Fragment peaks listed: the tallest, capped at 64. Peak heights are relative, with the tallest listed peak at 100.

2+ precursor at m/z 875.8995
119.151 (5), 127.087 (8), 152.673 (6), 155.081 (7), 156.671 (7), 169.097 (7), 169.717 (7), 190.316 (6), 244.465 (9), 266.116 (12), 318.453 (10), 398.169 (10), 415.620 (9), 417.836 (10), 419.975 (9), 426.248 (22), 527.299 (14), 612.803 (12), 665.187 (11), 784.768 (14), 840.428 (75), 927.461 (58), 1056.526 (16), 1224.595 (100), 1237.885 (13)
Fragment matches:
ion	m/z
y_4	426.248
y_5	527.299
y_8	840.428
y_9	927.461
y_12	1224.595
y_12^2	612.803
b_2	155.081
b_5	398.169
a_2	127.087
internal-PA	169.097
Best match: GPAGDEPAESPSETPGPR
Confidence in the match: 0.90
Mods: none | Precursor mass error: +2.2 ppm | Bonds covered: 7 of 17 | Protein match: Opioid growth factor receptor (OGFR, Q9NZT2) | Neutral mass: 1749.784 Da | Stretches of unproven order: G1-P2, A3-D5, P7-E9, P11-E13, P15-R18

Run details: The sample is from Homo sapiens. The peptide ions were fragmented by HCD.